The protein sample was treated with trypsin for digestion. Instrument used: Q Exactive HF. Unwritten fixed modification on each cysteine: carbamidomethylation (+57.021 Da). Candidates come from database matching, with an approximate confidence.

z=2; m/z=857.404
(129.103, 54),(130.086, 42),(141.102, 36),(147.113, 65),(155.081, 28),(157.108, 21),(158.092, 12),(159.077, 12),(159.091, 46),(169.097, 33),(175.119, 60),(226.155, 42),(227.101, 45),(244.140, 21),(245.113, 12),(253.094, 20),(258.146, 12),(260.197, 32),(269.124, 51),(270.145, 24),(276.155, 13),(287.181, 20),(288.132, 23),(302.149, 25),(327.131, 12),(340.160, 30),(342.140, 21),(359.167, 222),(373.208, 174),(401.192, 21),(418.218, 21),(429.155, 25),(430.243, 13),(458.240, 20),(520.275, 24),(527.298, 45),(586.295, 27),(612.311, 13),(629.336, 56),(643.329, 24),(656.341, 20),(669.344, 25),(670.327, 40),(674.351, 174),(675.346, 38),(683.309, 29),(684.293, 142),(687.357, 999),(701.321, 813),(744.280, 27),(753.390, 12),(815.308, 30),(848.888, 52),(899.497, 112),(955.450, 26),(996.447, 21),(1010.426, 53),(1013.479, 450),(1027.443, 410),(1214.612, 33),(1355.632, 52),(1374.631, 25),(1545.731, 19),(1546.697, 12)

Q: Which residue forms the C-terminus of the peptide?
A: K, that is, lysine.

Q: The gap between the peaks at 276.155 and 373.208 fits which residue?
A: The distance between the peaks is 97.053, which fits the residue mass of proline (P), 97.053.

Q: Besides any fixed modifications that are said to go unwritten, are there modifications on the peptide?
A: No, none to report.

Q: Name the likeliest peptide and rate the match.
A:
1. APGNCWEPKPGFPEK | 99%

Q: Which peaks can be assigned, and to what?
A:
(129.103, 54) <y1-H2O>,(130.086, 42) <y1-NH3>,(141.102, 36) <a2>,(147.113, 65) <y1>,(155.081, 28) <?>,(157.108, 21) <?>,(158.092, 12) <?>,(159.077, 12) <?>,(159.091, 46) <imm. W>,(169.097, 33) <b2>,(175.119, 60) <?>,(226.155, 42) <?>,(227.101, 45) <?>,(244.140, 21) <?>,(245.113, 12) <?>,(253.094, 20) <?>,(258.146, 12) <y2-H2O>,(260.197, 32) <?>,(269.124, 51) <?>,(270.145, 24) <?>,(276.155, 13) <y2>,(287.181, 20) <?>,(288.132, 23) <?>,(302.149, 25) <?>,(327.131, 12) <?>,(340.160, 30) <b4>,(342.140, 21) <?>,(359.167, 222) <?>,(373.208, 174) <y3>,(401.192, 21) <?>,(418.218, 21) <?>,(429.155, 25) <?>,(430.243, 13) <?>,(458.240, 20) <?>,(520.275, 24) <y4>,(527.298, 45) <?>,(586.295, 27) <?>,(612.311, 13) <?>,(629.336, 56) <?>,(643.329, 24) <?>,(656.341, 20) <y6-H2O>,(669.344, 25) <?>,(670.327, 40) <?>,(674.351, 174) <y6>,(675.346, 38) <?>,(683.309, 29) <?>,(684.293, 142) <?>,(687.357, 999) <?>,(701.321, 813) <?>,(744.280, 27) <?>,(753.390, 12) <?>,(815.308, 30) <b7>,(848.888, 52) <p-NH3²⁺>,(899.497, 112) <y8>,(955.450, 26) <?>,(996.447, 21) <?>,(1010.426, 53) <?>,(1013.479, 450) <?>,(1027.443, 410) <?>,(1214.612, 33) <y10>,(1355.632, 52) <?>,(1374.631, 25) <?>,(1545.731, 19) <?>,(1546.697, 12) <?>